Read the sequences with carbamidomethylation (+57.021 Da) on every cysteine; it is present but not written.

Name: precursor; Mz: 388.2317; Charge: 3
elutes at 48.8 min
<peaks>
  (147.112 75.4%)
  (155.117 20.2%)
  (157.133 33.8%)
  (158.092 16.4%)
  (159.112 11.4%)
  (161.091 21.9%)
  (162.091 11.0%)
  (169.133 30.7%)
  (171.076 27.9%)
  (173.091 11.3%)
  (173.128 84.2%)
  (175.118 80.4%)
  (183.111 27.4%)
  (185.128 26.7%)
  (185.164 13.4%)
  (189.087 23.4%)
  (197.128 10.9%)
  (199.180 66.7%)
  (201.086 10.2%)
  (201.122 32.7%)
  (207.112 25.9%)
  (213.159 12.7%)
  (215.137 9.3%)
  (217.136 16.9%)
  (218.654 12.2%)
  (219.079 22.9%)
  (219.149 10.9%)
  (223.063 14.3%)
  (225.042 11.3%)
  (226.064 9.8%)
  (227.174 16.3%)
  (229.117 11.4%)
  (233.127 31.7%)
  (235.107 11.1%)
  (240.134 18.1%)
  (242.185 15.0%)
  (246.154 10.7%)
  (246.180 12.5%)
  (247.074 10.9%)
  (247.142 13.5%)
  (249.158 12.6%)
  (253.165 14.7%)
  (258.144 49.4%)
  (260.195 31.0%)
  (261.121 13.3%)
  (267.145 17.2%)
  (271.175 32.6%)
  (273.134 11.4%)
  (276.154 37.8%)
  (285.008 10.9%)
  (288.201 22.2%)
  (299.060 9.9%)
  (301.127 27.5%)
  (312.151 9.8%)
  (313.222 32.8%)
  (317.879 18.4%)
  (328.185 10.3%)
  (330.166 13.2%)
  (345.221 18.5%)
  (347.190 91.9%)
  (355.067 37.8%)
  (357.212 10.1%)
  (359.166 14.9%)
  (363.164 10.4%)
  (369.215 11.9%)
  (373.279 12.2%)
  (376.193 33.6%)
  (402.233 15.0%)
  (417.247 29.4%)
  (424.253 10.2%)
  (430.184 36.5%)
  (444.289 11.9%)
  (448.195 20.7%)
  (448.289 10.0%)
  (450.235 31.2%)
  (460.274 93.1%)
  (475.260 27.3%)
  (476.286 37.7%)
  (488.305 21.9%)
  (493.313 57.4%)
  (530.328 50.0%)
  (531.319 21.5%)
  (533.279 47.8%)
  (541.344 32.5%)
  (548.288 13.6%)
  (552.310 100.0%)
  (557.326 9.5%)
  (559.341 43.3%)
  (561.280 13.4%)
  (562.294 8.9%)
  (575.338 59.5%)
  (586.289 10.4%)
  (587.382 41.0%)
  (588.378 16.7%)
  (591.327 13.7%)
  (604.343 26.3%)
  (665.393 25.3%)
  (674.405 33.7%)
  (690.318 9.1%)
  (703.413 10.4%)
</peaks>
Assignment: KLAYQVLAEK, near certain, 99%
Mods: none
Chemical formula: C54H91N13O15
Explained intensity: 22%
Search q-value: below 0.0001
Organism: Homo sapiens
Order taken from the database: K1-L2
Assigned peaks: 460.27 is y4+; 347.19 is y3+; 147.11 is y1+; 258.14 is y2-H2O+; 559.34 is y5+; 276.15 is y2+; 476.29 is b4+; 313.22 is b3+; 604.34 is b5+; 242.19 is b2+; 330.17 is y3-NH3+; 703.41 is b6+; 363.16 is internal-AYQ; 448.29 is a4+
Likely co-fragmented peptide: HYFIEVNSR, charge 3, m/z 388.86; its peaks: 175.12 is y1+; 301.13 is b2+; 376.19 is y3+; 448.20 is b3+; 475.26 is y4+; 561.28 is b4+; 690.32 is b5+

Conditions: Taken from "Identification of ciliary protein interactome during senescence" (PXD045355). The sample was obtained from Homo sapiens. Digested with trypsin. Mass spectrometer used: Q Exactive.